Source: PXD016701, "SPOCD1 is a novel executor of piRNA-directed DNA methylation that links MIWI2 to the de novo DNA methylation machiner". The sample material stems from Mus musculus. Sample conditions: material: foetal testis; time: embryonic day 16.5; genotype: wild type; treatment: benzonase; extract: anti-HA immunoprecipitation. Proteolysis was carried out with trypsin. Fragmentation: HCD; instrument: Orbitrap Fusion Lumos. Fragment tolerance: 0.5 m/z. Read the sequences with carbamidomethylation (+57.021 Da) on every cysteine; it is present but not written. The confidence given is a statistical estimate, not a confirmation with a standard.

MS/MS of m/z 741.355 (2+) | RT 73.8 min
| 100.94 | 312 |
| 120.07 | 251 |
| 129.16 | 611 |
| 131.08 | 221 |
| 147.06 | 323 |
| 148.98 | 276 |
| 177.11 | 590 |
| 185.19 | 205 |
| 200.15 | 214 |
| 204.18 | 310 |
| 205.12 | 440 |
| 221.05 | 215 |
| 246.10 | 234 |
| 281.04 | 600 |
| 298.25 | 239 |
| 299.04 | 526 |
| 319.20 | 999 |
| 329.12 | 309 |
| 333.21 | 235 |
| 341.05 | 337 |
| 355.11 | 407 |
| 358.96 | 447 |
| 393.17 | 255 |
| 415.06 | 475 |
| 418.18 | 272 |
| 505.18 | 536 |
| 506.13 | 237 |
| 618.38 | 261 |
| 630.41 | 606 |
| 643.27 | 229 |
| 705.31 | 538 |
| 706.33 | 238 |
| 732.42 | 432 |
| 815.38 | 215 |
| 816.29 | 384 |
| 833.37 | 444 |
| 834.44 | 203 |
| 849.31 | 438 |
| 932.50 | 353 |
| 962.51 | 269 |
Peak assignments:
147.06: y1
204.18: y2
319.20: y3
418.18: y4
505.18: y5
618.38: y6
705.31: y7
833.37: y8
932.50: y9
205.12: b2
333.21: b3
129.16: y1-18
815.38: y8-18
177.11: a2
732.42: precursor-18^2
120.07: F immonium
506.13: y5 isotope
706.33: y7 isotope
834.44: y8 isotope
Best match: GFQGCVQSLSVN(+0.98)GK - 0.98
Modifications: deamidation on N12
Chemical formula: C62H100N18O22S
Theoretical neutral mass: 1480.6980 Da
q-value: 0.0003
Protein match: Pikachurin (Egflam, Q4VBE4)
Position in protein: 530-543
Organism: Mus musculus
Measured neutral mass: 1480.695 Da